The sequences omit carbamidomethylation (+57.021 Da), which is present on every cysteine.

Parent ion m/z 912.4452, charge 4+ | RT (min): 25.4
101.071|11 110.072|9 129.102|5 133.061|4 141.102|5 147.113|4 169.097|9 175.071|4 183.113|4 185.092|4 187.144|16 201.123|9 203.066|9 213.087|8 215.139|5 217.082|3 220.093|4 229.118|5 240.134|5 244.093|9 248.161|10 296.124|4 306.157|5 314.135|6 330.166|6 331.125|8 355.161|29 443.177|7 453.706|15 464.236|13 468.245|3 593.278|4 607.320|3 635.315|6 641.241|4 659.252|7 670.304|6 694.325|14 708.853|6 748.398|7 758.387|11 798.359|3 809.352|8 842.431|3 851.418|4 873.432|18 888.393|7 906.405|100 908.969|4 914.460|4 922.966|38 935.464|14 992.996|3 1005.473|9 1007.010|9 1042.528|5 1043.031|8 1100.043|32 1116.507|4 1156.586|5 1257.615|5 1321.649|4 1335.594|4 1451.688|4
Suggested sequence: TLDPAHLGQNGVQREEVPAADLSDQVPDTESETK
Probability: 99%
PTMs: none
Formula: C152H244N44O60
Calculated monoisotopic mass: 3645.7394 Da
Matched intensity: 88%
Bonds covered: 19 of 33
From protein: Complement C3 (C3, F7BTW7)
Order taken from the database: T1-L2, P4-H6, G8-E16, P18-A19, S23-D24, S31-E32
Peak annotations: 101.07 = imm. Q; 110.07 = imm. H; 129.10 = y1-H2O; 141.10 = internal-PA-CO; 147.11 = y1; 169.10 = internal-PA; 175.07 = internal-SD-CO; 183.11 = internal-LS-H2O; 185.09 = internal-DP-CO; 187.14 = a2; 201.12 = internal-LS; 203.07 = internal-SD; 213.09 = internal-DP; 215.14 = b2; 217.08 = internal-DT; 229.12 = internal-LD; 240.13 = internal-PAA; 244.09 = internal-DQ; 248.16 = y2; 296.12 = internal-PDT-H2O; 306.16 = internal-PAH; 314.14 = internal-PDT; 330.17 = b3; 331.13 = internal-SDQ; 355.16 = internal-PAAD; 443.18 = internal-PDTE; 453.71 = y8++; 464.24 = y4; 468.25 = internal-PAADL; 593.28 = y5; 607.32 = a6; 635.32 = b6; 659.25 = internal-PDTESE; 694.33 = y6; 748.40 = b7; 809.35 = y7; 873.43 = b16++; 888.39 = y8-H2O; 906.41 = y8; 914.46 = b26+++; 922.97 = b17++; 1005.47 = y9; 1007.01 = b19++; 1042.53 = b20++; 1043.03 = b20++ iso1; 1100.04 = b21++; 1116.51 = y10-NH3; 1156.59 = b22++; 1257.62 = b24++; 1321.65 = b25++; 1335.59 = y12

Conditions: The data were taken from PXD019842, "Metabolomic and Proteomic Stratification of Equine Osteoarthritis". The sample derives from Equus caballus. Sample details: material: synovial fluid; extract: ProteoMiner depleted. Digest: trypsin. Instrument for these spectra: Q Exactive.